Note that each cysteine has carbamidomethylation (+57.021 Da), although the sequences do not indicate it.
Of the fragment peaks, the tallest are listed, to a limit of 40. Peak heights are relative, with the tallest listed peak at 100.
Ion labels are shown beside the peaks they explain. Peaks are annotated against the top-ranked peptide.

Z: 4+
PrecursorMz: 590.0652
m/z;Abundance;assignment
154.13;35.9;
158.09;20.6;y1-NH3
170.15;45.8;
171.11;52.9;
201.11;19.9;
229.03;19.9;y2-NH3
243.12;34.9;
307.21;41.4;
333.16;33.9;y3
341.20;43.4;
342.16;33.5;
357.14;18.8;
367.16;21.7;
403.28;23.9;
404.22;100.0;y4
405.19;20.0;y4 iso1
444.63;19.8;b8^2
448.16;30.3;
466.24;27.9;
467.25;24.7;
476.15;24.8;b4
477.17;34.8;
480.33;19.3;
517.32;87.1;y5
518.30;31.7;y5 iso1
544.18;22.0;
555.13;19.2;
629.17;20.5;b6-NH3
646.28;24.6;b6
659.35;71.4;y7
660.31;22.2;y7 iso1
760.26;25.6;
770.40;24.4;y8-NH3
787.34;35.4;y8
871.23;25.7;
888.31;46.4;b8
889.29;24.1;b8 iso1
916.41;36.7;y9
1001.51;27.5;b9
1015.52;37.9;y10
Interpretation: M(ox)DNVIGLEIIEVVEQAAIASAR (near certain, 99%)
Mods: oxidation on M1 | Chemical formula: C101H173N27O35S | Explained intensity: 55% | Bonds covered: 11 of 21 | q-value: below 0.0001 | Protein match: D-fructose 1,6-bisphosphatase class 2/sedoheptulose 1,7-bisphosphatase (Tery_0948, Q117I5) | Position in protein: 1-22 | Organism: Trichodesmium erythraeum | Precursor neutral mass: 2356.232 Da

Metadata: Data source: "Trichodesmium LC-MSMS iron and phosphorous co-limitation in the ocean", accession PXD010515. Sample organism: Trichodesmium erythraeum IMS101. The sample: strain: IMS101. Protease used: trypsin. Measurements were performed with Orbitrap Fusion as the instrument. The fragment scans are low resolution (about ±0.5 m/z).